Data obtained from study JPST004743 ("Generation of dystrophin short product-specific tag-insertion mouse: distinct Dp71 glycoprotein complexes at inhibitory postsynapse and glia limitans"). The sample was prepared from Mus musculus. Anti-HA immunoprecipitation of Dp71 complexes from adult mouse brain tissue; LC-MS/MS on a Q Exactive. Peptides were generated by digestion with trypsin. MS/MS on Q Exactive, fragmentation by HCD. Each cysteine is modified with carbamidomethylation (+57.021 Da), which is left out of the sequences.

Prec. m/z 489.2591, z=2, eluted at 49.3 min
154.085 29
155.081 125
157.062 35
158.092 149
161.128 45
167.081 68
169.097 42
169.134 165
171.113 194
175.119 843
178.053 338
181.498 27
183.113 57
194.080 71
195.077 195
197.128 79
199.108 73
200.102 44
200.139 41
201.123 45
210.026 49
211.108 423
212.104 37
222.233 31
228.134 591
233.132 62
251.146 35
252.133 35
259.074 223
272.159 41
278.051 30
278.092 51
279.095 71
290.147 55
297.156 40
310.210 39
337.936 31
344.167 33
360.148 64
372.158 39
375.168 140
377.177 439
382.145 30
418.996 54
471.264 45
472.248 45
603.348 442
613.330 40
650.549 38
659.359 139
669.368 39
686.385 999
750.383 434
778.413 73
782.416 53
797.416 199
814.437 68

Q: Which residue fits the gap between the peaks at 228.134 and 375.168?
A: A residue mass of 147.035, that of methionine (M) with oxidation, matches the observed gap of 147.034.

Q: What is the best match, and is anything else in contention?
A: VQM(+15.99)LLSDR
Conf.: secure

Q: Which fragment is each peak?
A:
mz,ion
158.092,y1-NH3
175.119,y1
183.113,int. LS-H2O
200.139,a2
201.123,int. LS
211.108,b2-NH3
228.134,b2
290.147,y2
360.148,y3-NH3
375.168,b3
377.177,y3
472.248,y4-H2O
603.348,y5
686.385,y6-CH4SO
750.383,y6
814.437,y7-CH4SO

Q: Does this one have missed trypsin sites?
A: Count: 0.

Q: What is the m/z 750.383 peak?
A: The peak at m/z 750.383 belongs to y6, i.e. the last 6 residues (MLLSDR), charge 1+.

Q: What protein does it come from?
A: Pre-mRNA-processing-splicing factor 8 (Prpf8, Q99PV0), residues 2259 to 2266.

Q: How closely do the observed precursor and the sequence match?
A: Referenced to the computed m/z of 489.2579, the error is +2.5 ppm.